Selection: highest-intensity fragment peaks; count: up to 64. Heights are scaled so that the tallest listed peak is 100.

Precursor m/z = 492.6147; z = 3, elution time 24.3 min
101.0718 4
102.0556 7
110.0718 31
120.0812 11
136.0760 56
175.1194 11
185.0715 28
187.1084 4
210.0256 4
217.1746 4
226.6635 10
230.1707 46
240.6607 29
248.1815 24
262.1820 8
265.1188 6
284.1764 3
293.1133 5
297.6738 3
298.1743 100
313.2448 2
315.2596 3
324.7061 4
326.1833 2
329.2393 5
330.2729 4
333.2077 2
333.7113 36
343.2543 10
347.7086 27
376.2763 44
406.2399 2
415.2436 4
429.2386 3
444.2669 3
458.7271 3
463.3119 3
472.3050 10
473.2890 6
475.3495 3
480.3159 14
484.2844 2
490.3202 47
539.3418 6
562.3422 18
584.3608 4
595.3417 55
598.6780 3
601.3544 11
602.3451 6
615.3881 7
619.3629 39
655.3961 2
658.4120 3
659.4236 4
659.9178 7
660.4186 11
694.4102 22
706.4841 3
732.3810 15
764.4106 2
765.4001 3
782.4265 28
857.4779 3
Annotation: 102.06 [Imm-E], 110.07 [Imm-H], 136.08 [Imm-Y], 230.17 [intact tag], 240.66 [b2^2+], 265.12 [internal-YE-CO], 293.11 [internal-YE], 298.17 [b3^2+], 315.26 [a1], 343.25 [b1], 347.71 [b4^2+], 376.28 [y1], 429.24 [b5^2+], 473.29 [y2-NH3], 480.32 [b2], 490.32 [y2], 595.34 [b3], 601.35 [y3-H2O], 619.36 [y3], 694.41 [b4], 764.41 [y4-H2O], 765.40 [y4-NH3], 782.43 [y4], 857.48 [b5]
Likeliest peptide: [+229.1629]-LHDVYENK[+229.1629]
Est. probability: 0.99
Molecular formula: C61[13C]8H108N14[15N]2O19; Calculated mass: 1474.8186 Da; Intensity explained: 67%; Cleavages seen: 7 of 7; Neutral mass: 1474.822 Da

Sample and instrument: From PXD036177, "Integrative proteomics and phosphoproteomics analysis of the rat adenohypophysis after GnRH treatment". The sample was sourced from Rattus norvegicus. Digest: trypsin. The instrument in this experiment was Q Exactive HF; ions were fragmented by HCD.